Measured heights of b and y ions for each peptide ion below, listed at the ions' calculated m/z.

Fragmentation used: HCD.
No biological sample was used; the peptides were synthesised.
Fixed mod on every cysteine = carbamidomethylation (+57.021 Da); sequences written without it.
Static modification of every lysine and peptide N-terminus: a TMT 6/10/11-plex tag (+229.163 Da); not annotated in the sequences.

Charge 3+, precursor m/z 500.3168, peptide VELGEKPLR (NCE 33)
1) 557.847 : 100 "b6²⁺"
2) 662.916 : 57 "b8²⁺"
3) 175.119 : 56 "y1"
4) 371.760 : 32 "y4²⁺"
5) 585.856 : 27 "y8²⁺"
6) 521.335 : 25 "y7²⁺"
7) 458.281 : 22 "b2"
8) 757.429 : 17 "b5"
9) 385.256 : 15 "y3"
10) 329.239 : 10 "b1"
11) 464.793 : 9 "y6²⁺"
12) 571.365 : 9 "b3"
13) 628.387 : 9 "b4"
14) 606.374 : 4 "b7²⁺"
15) 928.578 : 4 "y6"
16) 288.203 : 3 "y2"

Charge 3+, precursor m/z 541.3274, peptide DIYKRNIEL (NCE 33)
1) 345.197 : 100 "b1"
2) 639.393 : 60 "y8²⁺"
3) 458.281 : 40 "b2"
4) 489.805 : 40 "b4²⁺"
5) 132.102 : 20 "y1"
6) 582.851 : 20 "y7²⁺"

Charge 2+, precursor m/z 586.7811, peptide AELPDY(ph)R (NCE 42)
1) 418.149 : 100 "y2"
2) 175.119 : 72 "y1"
3) 430.250 : 63 "b2"
4) 543.334 : 32 "b3"
5) 755.414 : 30 "b5"
6) 301.207 : 17 "b1"
7) 630.228 : 17 "y4"
8) 743.312 : 10 "y5"
9) 533.176 : 7 "y3"
10) 640.387 : 2 "b4"

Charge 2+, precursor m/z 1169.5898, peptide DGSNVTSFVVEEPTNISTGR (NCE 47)
1) 603.294 : 100 "b4"
2) 345.197 : 63 "b1"
3) 489.251 : 44 "b3"
4) 175.119 : 35 "y1"
5) 702.362 : 30 "b5"
6) 402.219 : 27 "b2"
7) 845.448 : 26 "y8"
8) 803.410 : 19 "b6"
9) 890.442 : 19 "b7"
10) 420.220 : 14 "y4"
11) 232.140 : 12 "y2"
12) 333.188 : 9 "y3"
13) 533.304 : 9 "y5"
14) 1037.510 : 9 "b8"
15) 647.347 : 4 "y6"
16) 974.490 : 4 "y9"
17) 1136.578 : 3 "b9"

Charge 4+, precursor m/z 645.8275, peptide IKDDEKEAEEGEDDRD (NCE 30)
1) 726.046 : 100 "b13³⁺"
2) 405.173 : 67 "y3"
3) 764.388 : 30 "b14³⁺"
4) 465.787 : 29 "b4²⁺"
5) 290.146 : 26 "y2"
6) 408.273 : 26 "b3²⁺"
7) 625.682 : 23 "b10³⁺"
8) 582.668 : 19 "b9³⁺"
9) 515.975 : 14 "b7³⁺"
10) 687.703 : 13 "b12³⁺"
11) 825.868 : 12 "y12²⁺"
12) 883.382 : 11 "y13²⁺"
13) 530.308 : 6 "b5²⁺"
14) 539.654 : 6 "b8³⁺"
15) 520.200 : 5 "y4"
16) 706.264 : 5 "y6"
17) 644.689 : 4 "b11³⁺"
18) 472.960 : 3 "b6³⁺"
19) 761.347 : 3 "y11²⁺"
20) 835.306 : 3 "y7"
21) 134.045 : 2 "y1"
22) 343.254 : 2 "b1"
23) 350.760 : 2 "b2²⁺"
24) 746.685 : 2 "y15³⁺"
25) 964.349 : 2 "y8"
26) 1035.386 : 2 "y9"

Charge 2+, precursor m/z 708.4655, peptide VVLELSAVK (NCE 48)
1) 329.239 : 100 "b1"
2) 428.307 : 53 "b2"
3) 376.276 : 37 "y1"
4) 670.434 : 23 "b4"
5) 541.391 : 21 "b3"
6) 475.344 : 12 "y2"
7) 633.413 : 8 "y4"
8) 546.381 : 7 "y3"
9) 783.518 : 6 "b5"
10) 746.497 : 4 "y5"
11) 870.550 : 4 "b6"
12) 875.540 : 2 "y6"
13) 988.624 : 1 "y7"

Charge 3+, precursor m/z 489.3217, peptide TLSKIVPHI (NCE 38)
1) 501.342 : 100 "b5²⁺"
2) 550.876 : 87 "b6²⁺"
3) 444.800 : 74 "b4²⁺"
4) 269.161 : 14 "y2"
5) 366.214 : 13 "y3"
6) 444.302 : 9 "b2"
7) 331.218 : 2 "b1"
8) 667.932 : 2 "b8²⁺"
9) 132.102 : 1 "y1"
10) 599.402 : 1 "b7²⁺"

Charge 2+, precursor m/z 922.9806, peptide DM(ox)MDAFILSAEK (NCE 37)
1) 376.276 : 100 "y1"
2) 663.387 : 87 "y4"
3) 776.472 : 83 "y5"
4) 345.197 : 74 "b1"
5) 1107.661 : 56 "y8"
6) 576.355 : 44 "y3"
7) 889.556 : 43 "y6"
8) 505.318 : 41 "y2"
9) 738.300 : 36 "b4"
10) 1036.624 : 30 "y7"
11) 956.406 : 27 "b6"
12) 809.337 : 19 "b5"
13) 1069.490 : 19 "b7"
14) 1222.688 : 17 "y9"
15) 1353.729 : 13 "y10"
16) 492.233 : 10 "b2"
17) 1182.574 : 9 "b8"
18) 623.273 : 4 "b3"
19) 1269.606 : 3 "b9"
20) 1469.685 : 1 "b11"

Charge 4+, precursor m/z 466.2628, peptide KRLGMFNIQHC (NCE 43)
1) 653.397 : 100 "b7²⁺"
2) 179.048 : 57 "y1"
3) 435.934 : 52 "b7³⁺"
4) 316.107 : 24 "y2"
5) 596.375 : 21 "b6²⁺"
6) 522.841 : 16 "b5²⁺"
7) 397.919 : 10 "b6³⁺"
8) 457.321 : 10 "b4²⁺"
9) 305.216 : 5 "b4³⁺"
10) 348.897 : 5 "b5³⁺"
11) 294.218 : 4 "b1²⁺"
12) 473.628 : 4 "b8³⁺"
13) 248.515 : 3 "b2³⁺"
14) 372.268 : 3 "b2²⁺"
15) 709.939 : 3 "b8²⁺"
16) 1305.787 : 3 "b7"

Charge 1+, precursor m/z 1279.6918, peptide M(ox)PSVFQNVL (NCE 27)
1) 903.493 : 100 "y8"
2) 377.206 : 96 "b1"
3) 1148.597 : 96 "b8"
4) 660.359 : 77 "b4"
5) 807.427 : 54 "b5"
6) 1049.529 : 51 "b7"
7) 935.486 : 50 "b6"
8) 561.290 : 17 "b3"
9) 474.258 : 4 "b2"
10) 620.340 : 4 "y5"
11) 473.272 : 3 "y4"

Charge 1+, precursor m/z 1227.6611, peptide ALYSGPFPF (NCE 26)
1) 965.529 : 100 "b7"
2) 664.387 : 47 "b4"
3) 577.355 : 41 "b3"
4) 721.408 : 37 "b5"
5) 414.291 : 19 "b2"
6) 263.139 : 10 "y2"
7) 301.207 : 8 "b1"
8) 814.377 : 8 "y7"
9) 651.314 : 6 "y6"
10) 1062.582 : 5 "b8"
11) 818.461 : 4 "b6"
12) 927.461 : 4 "y8"

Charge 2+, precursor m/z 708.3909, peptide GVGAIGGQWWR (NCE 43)
1) 514.319 : 100 "b4"
2) 175.119 : 95 "y1"
3) 287.192 : 82 "b1"
4) 443.282 : 47 "b3"
5) 869.504 : 45 "b8"
6) 627.403 : 42 "b5"
7) 386.260 : 35 "b2"
8) 741.446 : 29 "b7"
9) 684.424 : 24 "b6"
10) 361.198 : 22 "y2"
11) 1030.522 : 19 "y9"
12) 789.379 : 14 "y6"
13) 547.278 : 11 "y3"
14) 902.463 : 7 "y7"
15) 1129.590 : 6 "y10"
16) 973.500 : 5 "y8"
17) 1055.583 : 5 "b9"
18) 732.358 : 4 "y5"
19) 675.336 : 3 "y4"

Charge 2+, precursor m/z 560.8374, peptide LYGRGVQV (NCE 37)
1) 502.298 : 100 "b7²⁺"
2) 778.421 : 79 "y7"
3) 343.254 : 76 "b1"
4) 360.224 : 66 "b4²⁺"
5) 438.269 : 36 "b6²⁺"
6) 506.318 : 36 "b2"
7) 246.145 : 34 "y2"
8) 563.339 : 27 "b3"
9) 615.357 : 24 "y6"
10) 388.734 : 20 "b5²⁺"
11) 118.086 : 14 "y1"
12) 875.530 : 7 "b6"
13) 558.336 : 4 "y5"
14) 719.440 : 4 "b4"
15) 776.462 : 3 "b5"
16) 1003.589 : 3 "b7"